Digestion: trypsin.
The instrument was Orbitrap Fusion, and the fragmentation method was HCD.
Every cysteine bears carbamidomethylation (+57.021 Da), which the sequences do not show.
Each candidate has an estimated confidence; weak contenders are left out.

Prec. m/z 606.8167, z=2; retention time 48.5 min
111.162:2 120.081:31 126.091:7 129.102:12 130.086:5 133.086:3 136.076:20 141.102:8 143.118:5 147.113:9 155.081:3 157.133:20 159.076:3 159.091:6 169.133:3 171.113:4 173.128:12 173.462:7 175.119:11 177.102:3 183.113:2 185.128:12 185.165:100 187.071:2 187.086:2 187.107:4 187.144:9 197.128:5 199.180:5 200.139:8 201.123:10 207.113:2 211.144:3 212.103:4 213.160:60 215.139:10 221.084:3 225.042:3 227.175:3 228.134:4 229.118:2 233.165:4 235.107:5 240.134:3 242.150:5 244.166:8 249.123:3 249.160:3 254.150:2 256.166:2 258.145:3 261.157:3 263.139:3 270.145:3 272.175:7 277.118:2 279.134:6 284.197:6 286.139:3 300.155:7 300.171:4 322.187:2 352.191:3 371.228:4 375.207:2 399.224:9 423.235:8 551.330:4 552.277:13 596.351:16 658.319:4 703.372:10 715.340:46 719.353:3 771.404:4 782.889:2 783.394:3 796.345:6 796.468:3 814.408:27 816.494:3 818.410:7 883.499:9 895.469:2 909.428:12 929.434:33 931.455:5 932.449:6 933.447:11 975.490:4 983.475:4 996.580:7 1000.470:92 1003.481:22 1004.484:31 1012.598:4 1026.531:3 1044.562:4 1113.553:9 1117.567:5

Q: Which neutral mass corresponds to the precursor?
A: Taking the proton mass 1.00728 off the m/z and then multiplying by 2 gives 1211.619 Da.

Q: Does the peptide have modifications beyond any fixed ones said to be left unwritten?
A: No, none to report.

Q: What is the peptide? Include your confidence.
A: VLADVYETFR - 99%

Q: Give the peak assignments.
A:
| m/z | ion |
|---|---|
| 120.081 | Imm-F |
| 136.076 | Imm-Y |
| 157.133 | int LA-CO |
| 159.076 | int AD-CO |
| 175.119 | y1 |
| 185.128 | int LA |
| 185.165 | a2 |
| 187.071 | int AD |
| 213.160 | b2 |
| 249.123 | int TF |
| 263.139 | int VY |
| 284.197 | b3 |
| 286.139 | int ADV |
| 300.155 | int LAD |
| 322.187 | y2 |
| 371.228 | a4 |
| 399.224 | b4 |
| 423.235 | y3 |
| 552.277 | y4 |
| 715.340 | y5 |
| 814.408 | y6 |
| 929.434 | y7 |
| 1000.470 | y8 |
| 1113.553 | y9 |

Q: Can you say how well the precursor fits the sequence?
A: Compared with the calculated m/z (606.8166), the error amounts to +0.2 ppm.

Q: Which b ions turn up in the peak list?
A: b2, b3 and b4.

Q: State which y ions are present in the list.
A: y1, y2, y3, y4, y5, y6, y7, y8 and y9.

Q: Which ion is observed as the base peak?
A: m/z 185.165 is due to a2, that is, the first 2 residues (VL), charge 1+, minus CO.